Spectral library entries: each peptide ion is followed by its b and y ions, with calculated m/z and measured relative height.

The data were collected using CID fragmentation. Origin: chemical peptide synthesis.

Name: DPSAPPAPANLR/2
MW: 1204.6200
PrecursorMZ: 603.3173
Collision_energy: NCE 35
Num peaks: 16
300.119 2 b3
369.716 2 y7^2+
371.156 14 b4
418.243 100 y8^2+
453.761 2 y9^2+
468.209 3 b5
473.283 2 y4
545.804 3 y11^2+
565.262 6 b6
570.336 7 y5
636.299 3 b7
641.373 1 y6
738.426 6 y7
804.389 4 b9
835.478 78 y8
906.516 2 y9

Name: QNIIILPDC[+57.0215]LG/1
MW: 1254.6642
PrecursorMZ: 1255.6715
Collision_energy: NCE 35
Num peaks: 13
356.193 1 b3
469.277 6 b4
561.234 97 y5
582.361 20 b5
674.318 100 y6
695.445 46 b6
787.402 24 y7
792.498 1 b7
900.486 9 y8
907.525 3 b8
1013.570 4 y9
1067.555 16 b9
1180.639 38 b10

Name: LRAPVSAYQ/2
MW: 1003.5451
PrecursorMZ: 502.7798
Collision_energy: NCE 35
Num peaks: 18
147.076 13 y1
269.179 2 b5^2+
270.192 9 b2
310.140 47 y2
341.230 7 b3
348.214 4 b7^2+
381.177 10 y3
429.745 38 b8^2+
438.282 38 b4
446.238 7 y8^2+
468.209 23 y4
537.351 31 b5
567.277 2 y5
624.383 15 b6
664.330 6 y6
695.420 70 b7
735.367 14 y7
858.483 100 b8

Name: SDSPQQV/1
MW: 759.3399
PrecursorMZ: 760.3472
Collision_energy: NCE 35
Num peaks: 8
246.145 6 y2
290.098 1 b3
374.203 3 y3
387.151 2 b4
471.256 100 y4
515.210 19 b5
558.288 50 y5
643.268 52 b6

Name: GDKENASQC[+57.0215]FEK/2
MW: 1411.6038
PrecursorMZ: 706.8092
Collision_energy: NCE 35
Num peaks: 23
276.155 7 y2
301.151 4 b3
308.140 2 b6^2+
351.656 1 b7^2+
423.224 15 y3
430.193 23 b4
492.216 2 y8^2+
544.236 11 b5
569.235 2 b10^2+
583.254 31 y4
615.273 25 b6
620.785 100 y10^2+
633.756 2 b11^2+
678.298 5 y11^2+
711.313 2 y5
798.345 76 y6
830.364 10 b8
869.382 60 y7
983.425 92 y8
990.395 7 b9
1112.468 66 y9
1137.463 9 b10
1266.505 20 b11

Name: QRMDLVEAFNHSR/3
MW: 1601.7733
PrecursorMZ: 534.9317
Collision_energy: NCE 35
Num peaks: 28
175.119 11 y1
257.130 7 y4^2+
262.151 26 y2
322.663 4 b5^2+
330.664 19 y5^2+
366.183 70 y6^2+
372.197 15 b6^2+
399.210 30 y3
416.207 7 b3
430.704 26 y7^2+
436.718 26 b7^2+
472.237 22 b8^2+
480.238 15 y8^2+
513.253 100 y4
531.234 4 b4
594.294 7 y10^2+
602.793 4 b10^2+
644.318 70 b5
659.814 7 y11^2+
660.321 70 y5
671.322 26 b11^2+
714.838 15 b12^2+
731.358 52 y6
743.387 52 b6
860.401 52 y7
872.429 33 b7
943.467 19 b8
1090.535 4 b9

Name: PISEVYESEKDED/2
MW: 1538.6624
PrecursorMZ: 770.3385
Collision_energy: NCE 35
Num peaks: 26
263.087 1 y2
298.176 8 b3
378.114 2 y3
427.219 23 b4
506.209 18 y4
526.287 31 b5
557.233 6 y9^2+
581.785 9 b10^2+
635.252 17 y5
639.298 51 b11^2+
665.270 17 y11^2+
689.350 37 b6
703.820 100 b12^2+
722.284 50 y6
818.393 26 b7
851.326 28 y7
905.425 11 b8
1014.390 86 y8
1034.468 11 b9
1113.458 24 y9
1162.563 14 b10
1242.501 6 y10
1277.590 17 b11
1329.533 63 y11
1406.632 1 b12
1442.617 3 y12

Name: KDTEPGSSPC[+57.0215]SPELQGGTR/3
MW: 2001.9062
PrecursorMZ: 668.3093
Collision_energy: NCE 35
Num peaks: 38
244.129 2 b2
333.188 3 y3
345.177 1 b3
390.210 21 y4
429.227 46 y8^2+
450.209 2 b9^2+
472.743 18 y9^2+
474.219 30 b4
518.268 15 y5
530.224 8 b10^2+
552.759 1 y10^2+
571.272 2 b5
573.740 35 b11^2+
601.285 78 y11^2+
622.267 4 b12^2+
628.294 3 b6
631.352 13 y6
644.801 17 y12^2+
686.788 8 b13^2+
688.317 1 y13^2+
715.326 14 b7
716.828 6 y14^2+
743.330 20 b14^2+
760.395 5 y7
765.354 100 y15^2+
802.358 34 b8
807.359 30 b15^2+
829.876 2 y16^2+
835.870 5 b16^2+
857.448 50 y8
864.381 2 b17^2+
899.411 2 b9
914.905 5 b18^2+
944.480 13 y9
1059.441 8 b10
1104.510 2 y10
1146.473 19 b11
1201.563 2 y11

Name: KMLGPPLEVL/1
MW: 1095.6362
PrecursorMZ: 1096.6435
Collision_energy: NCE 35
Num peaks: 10
527.301 3 b5
570.350 3 y5
624.354 2 b6
667.403 72 y6
724.424 19 y7
737.438 16 b7
837.508 23 y8
866.480 55 b8
965.549 100 b9
968.549 11 y9

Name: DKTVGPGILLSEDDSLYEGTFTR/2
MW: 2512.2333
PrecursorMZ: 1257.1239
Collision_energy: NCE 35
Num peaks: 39
423.235 3 y3
444.245 3 b4
501.267 2 b5
524.283 3 y4
581.304 28 y5
655.341 1 b7
663.351 1 b13^2+
710.347 15 y6
768.425 9 b8
873.410 24 y7
881.509 9 b9
958.468 2 y17^2+
966.975 2 b18^2+
986.494 9 y8
994.593 14 b10
995.486 7 b19^2+
1006.994 15 y18^2+
1035.505 25 y19^2+
1046.010 1 b20^2+
1073.526 76 y9
1081.625 4 b11
1085.039 9 y20^2+
1135.563 9 y21^2+
1188.553 47 y10
1199.610 100 y22^2+
1210.668 8 b12
1303.580 25 y11
1325.695 21 b13
1432.623 22 y12
1440.722 29 b14
1519.655 72 y13
1527.754 1 b15
1632.739 44 y14
1640.838 4 b16
1745.823 45 y15
1803.901 3 b17
1858.907 5 y16
1915.928 6 y17
1932.944 7 b18